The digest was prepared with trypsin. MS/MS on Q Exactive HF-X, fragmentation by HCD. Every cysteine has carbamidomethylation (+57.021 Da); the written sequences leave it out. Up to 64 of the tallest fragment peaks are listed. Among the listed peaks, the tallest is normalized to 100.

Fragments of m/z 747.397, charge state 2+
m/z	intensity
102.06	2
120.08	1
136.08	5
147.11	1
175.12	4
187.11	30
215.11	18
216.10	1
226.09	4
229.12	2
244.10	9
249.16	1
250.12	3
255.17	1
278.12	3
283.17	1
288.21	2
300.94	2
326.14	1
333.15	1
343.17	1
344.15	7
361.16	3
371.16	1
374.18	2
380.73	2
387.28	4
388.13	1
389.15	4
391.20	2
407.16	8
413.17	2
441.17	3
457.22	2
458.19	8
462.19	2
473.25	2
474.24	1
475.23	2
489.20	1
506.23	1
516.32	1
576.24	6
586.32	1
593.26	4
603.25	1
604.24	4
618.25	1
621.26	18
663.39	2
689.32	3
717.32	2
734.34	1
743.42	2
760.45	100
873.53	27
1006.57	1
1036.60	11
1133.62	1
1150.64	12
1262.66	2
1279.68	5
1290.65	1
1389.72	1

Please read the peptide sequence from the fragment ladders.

At charge 2+, a precursor m/z of 747.397 gives a neutral mass of 1492.779 Da.

Series: y; read from: C-terminus; start: water plus a proton (19.018):
y1 175.12: +156.10 = R
y2 288.21: +113.09 = L/I
y3 387.28: +99.07 = V
y4 516.32: +129.04 = E
y5 663.39: +147.07 = F
y6 760.45: +97.06 = P
y7 873.53: +113.08 = L/I
y8 1036.60: +163.07 = Y
y9 1150.64: +114.04 = N
y10 1279.68: +129.04 = E
Step from the final y ion to the whole peptide (MH+): 214.11 = a mass that would fit D + V

Take a proton (1.007) as the start and read the b series from the N-terminus:
b2 215.11: +214.10 = a mass that would fit D + V
b3 344.15: +129.04 = E
b4 458.19: +114.04 = N
b5 621.26: +163.07 = Y
b6 734.34: +113.08 = L/I

That gives [gap 214.10]ENYLPFEVLR; these steps do not settle the rest. Leu and Ile weigh the same, so both are written L.

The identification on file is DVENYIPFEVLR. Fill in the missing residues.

The gap of 214.10 is DV, calculated 214.095.
Peptide mass: 1492.756 Da (calculated).

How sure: 99%
Fragment assignments: 175.12 y(1) | 288.21 y(2) | 387.28 y(3) | 516.32 y(4) | 663.39 y(5) | 760.45 y(6) | 380.73 y(6)++ | 873.53 y(7) | 1036.60 y(8) | 1150.64 y(9) | 1279.68 y(10) | 215.11 b(2) | 344.15 b(3) | 458.19 b(4) | 621.26 b(5) | 734.34 b(6) | 743.42 y(6)-NH3 | 1133.62 y(9)-NH3 | 1262.66 y(10)-NH3 | 326.14 b(3)-H2O | 441.17 b(4)-NH3 | 603.25 b(5)-H2O | 604.24 b(5)-NH3 | 717.32 b(6)-NH3 | 187.11 a(2) | 593.26 a(5) | 226.09 EN-H2O internal | 229.12 VE internal | 244.10 EN internal | 250.12 NY-CO internal | 278.12 NY internal | 343.17 VEN internal | 374.18 PFE internal | 389.15 ENY-H2O internal | 391.20 NYI internal | 407.16 ENY internal | 473.25 PFEV internal | 506.23 VENY internal | 102.06 immonium E | 120.08 immonium F | 136.08 immonium Y